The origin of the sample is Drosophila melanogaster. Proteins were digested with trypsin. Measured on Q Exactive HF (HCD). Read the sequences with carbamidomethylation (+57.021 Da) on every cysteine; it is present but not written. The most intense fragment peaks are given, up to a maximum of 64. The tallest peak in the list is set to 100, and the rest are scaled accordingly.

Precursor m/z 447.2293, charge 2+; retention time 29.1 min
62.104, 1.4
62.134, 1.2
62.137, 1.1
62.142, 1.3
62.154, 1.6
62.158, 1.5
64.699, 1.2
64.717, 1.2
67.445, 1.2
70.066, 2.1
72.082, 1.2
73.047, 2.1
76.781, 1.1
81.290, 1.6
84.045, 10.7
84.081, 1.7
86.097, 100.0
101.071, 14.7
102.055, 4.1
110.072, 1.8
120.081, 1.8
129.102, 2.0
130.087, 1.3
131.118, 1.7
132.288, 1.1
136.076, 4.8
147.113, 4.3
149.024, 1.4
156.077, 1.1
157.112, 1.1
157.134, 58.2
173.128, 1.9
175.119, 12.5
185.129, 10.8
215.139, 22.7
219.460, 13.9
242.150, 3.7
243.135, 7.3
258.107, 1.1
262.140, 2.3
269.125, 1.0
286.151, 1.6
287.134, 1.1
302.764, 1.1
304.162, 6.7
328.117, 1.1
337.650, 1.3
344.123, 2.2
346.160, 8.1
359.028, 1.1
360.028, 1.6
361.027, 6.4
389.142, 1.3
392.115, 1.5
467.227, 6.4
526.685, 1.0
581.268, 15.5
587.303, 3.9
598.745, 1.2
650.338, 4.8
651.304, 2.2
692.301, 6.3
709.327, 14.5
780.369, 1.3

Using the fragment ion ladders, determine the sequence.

The uncharged mass of the precursor at m/z 447.2293 (2+) is 892.444 Da.

y series, reading in from the C-terminus, initial value water plus a proton (19.018):
y1 175.119: +156.101 = R
y2 304.162: +129.043 = E
y3 467.227: +163.065 = Y
y4 581.268: +114.041 = N
y5 709.327: +128.059 = Q
From the last y ion to the intact peptide (MH+): 184.12 = a gap that may be A + L/I (this step gives no order)

Result: {184.12}QNYER, incomplete where a mass is shown.

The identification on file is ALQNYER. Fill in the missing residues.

Gap 184.12 -> AL (184.121)
Calculated mass 892.440 Da; observed 892.444 Da.

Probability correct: 99%
Fragment ions: 86.097 imm. L/I | 157.134 a2 | 581.268 y4 | 101.071 imm. Q | 709.327 y5 | 175.119 y1 | 185.129 b2 | 84.045 imm. E-H2O | 346.160 y5-H2O^2+ | 304.162 y2 | 467.227 y3 | 692.301 y5-NH3 | 136.076 imm. Y | 102.055 imm. E | 242.150 LQ internal | 286.151 y2-H2O | 287.134 y2-NH3